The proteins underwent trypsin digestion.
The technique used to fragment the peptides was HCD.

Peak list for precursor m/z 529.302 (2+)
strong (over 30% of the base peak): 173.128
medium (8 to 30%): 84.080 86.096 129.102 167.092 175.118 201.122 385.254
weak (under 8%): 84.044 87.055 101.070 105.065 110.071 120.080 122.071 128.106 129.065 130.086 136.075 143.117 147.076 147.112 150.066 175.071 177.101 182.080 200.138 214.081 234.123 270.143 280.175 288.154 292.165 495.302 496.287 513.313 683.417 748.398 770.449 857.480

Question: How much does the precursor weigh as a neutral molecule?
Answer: Applying (m/z − 1.00728) × 2 yields 1056.589 Da.

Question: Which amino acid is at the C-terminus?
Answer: The residue is arginine (R).

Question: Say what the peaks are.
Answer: 173.13: a2, 86.10: Imm-L/I, 201.12: b2, 385.25: y3, 175.12: y1, 857.48: y8, 513.31: y4, 683.42: y6, 101.07: Imm-Q, 84.04: Imm-Q-NH3, 147.08: int(SS-CO), 496.29: y4-NH3, 770.45: y7, 270.14: b3-H2O, 288.15: b3, 495.30: y4-H2O, 175.07: int(SS)

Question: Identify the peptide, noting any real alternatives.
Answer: SISSGIQPIR
Confidence: high, 99%

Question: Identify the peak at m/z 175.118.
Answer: The peak at m/z 175.118 belongs to y1, i.e. the last residue (R), charge 1+.